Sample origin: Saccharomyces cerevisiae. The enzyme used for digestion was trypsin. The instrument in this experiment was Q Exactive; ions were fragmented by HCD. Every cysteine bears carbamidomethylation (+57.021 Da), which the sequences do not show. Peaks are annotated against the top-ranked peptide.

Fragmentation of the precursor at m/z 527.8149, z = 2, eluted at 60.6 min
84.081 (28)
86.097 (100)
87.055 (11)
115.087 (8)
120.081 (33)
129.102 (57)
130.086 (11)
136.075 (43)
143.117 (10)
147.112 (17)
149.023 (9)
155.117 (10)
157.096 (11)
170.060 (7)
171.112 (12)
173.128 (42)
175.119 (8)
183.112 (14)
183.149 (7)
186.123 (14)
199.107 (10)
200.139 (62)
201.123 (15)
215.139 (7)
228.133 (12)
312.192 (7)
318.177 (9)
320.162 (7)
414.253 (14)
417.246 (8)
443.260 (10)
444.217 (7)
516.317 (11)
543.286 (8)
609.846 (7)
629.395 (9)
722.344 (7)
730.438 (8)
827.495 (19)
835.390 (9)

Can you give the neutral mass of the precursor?
1053.615 Da, calculated as (m/z − 1.00728) × 2.

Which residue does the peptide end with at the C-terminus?
Lysine [K].

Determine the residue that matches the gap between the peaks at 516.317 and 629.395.
The peaks are 113.078 apart, matching leucine or isoleucine (L/I) with residue mass 113.084.

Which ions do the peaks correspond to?
y1 (147.112) | y3 (318.177) | y4 (417.246) | y5 (516.317) | y6 (629.395) | y7 (730.438) | y8 (827.495) | y8^2 (414.253) | b2 (228.133) | y1-H2O (129.102) | y1-NH3 (130.086) | y2-H2O (186.123) | a1 (87.055) | a2 (200.139) | PT-CO internal (171.112) | PT internal (199.107) | TI internal (215.139) | LPT internal (312.192) | immonium K-NH3 (84.081) | immonium L/I (86.097)

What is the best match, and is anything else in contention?
1. NLPTIVVNGK (99%)

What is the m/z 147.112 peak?
The identity of the m/z 147.112 peak is y1: the last residue (K), charge 1+.